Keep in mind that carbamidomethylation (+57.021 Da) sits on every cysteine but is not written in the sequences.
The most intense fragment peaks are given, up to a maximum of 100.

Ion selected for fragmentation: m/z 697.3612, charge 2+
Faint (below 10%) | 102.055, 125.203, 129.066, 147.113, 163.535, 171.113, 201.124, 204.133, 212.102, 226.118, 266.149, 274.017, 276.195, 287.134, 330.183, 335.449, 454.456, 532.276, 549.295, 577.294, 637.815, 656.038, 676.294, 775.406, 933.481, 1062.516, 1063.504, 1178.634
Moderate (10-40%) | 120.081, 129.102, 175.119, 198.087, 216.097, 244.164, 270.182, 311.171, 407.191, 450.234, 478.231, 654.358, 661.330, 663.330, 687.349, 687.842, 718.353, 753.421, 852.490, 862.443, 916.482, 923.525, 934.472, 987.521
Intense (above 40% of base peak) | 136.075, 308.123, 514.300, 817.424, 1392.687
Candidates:
1. SGYVAVVGM[Oxidation]PNVGK - secure, 99%
PTMs: oxidation on M9; Molecular formula: C61H100N16O19S; Monoisotopic mass: 1392.7071 Da; Matched intensity: 60%; Observed mass: 1392.708 Da; Order not fixed by the main ion series: S1-Y3, P10-V12
Ions assigned: y1 147.113; y2 204.133; y5 514.300; y6 661.330; y7 718.353; y8 817.424; y9 916.482; y10 987.521; b3 308.123; b4 407.191; b5 478.231; b6 577.294; y1-18 129.102; y7-64 654.358; y8-64 753.421; y9-64 852.490; y9-17^2 450.234; y10-64 923.525; internal VA 171.113; internal PN 212.102; internal VAV 270.182; internal PNV 311.171; imm. Y 136.075

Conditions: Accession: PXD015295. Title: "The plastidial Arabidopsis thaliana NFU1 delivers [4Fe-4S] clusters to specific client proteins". Species: Arabidopsis thaliana. Protease for the digest: trypsin. Spectrometer: Q Exactive. These are deconvoluted peaks, so an ion of higher charge, the precursor included, can appear at its 1+ m/z.